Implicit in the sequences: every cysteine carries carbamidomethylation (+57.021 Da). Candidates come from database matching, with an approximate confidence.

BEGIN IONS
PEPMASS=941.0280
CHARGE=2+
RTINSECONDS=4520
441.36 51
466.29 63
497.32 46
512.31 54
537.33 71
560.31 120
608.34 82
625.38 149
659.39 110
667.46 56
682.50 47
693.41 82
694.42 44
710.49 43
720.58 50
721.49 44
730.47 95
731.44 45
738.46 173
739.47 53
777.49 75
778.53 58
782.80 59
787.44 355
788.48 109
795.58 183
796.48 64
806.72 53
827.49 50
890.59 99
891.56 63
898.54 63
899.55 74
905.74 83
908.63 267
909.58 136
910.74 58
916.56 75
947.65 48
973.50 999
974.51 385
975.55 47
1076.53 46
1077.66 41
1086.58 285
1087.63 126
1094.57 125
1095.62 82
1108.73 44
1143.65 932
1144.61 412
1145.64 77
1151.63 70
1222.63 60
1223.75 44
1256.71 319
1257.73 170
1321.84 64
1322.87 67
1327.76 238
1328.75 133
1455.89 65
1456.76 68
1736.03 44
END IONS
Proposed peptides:
1. IGIAAQALGLGEGAVNEAVK	secure, 99%
Calculated monoisotopic mass: 1880.0367 Da; Share of listed intensity explained: 86%; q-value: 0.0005; Precursor neutral mass: 1880.041 Da; Residues whose order the peaks leave open: I1-A5, N16-K20
Fragment annotation:
537.33  b6-17
560.31  y5
608.34  b7-17
625.38  b7
659.39  y6
710.49  a8
720.58  b8-18
730.47  y7
731.44  y7 M+1
738.46  b8
739.47  b8 M+1
777.49  b9-18
787.44  y8
788.48  y8 M+1
795.58  b9
796.48  b9 M+1
890.59  b10-18
898.54  y9-18
899.55  y9-17
908.63  b10
909.58  b10 M+1
916.56  y9
947.65  b11-18
973.50  y10
974.51  y10 M+1
1076.53  b12-18
1086.58  y11
1087.63  y11 M+1
1094.57  b12
1095.62  b12 M+1
1143.65  y12
1144.61  y12 M+1
1151.63  b13
1222.63  b14
1223.75  b14 M+1
1256.71  y13
1257.73  y13 M+1
1321.84  b15
1322.87  b15 M+1
1327.76  y14
1328.75  y14 M+1
1455.89  y15
1456.76  y15 M+1

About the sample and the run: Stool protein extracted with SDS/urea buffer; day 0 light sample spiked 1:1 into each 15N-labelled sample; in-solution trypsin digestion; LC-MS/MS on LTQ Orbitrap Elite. The proteins were cleaved with trypsin. Instrument = LTQ Orbitrap Elite; fragmentation = CID. Fragment tolerance: 0.5 m/z.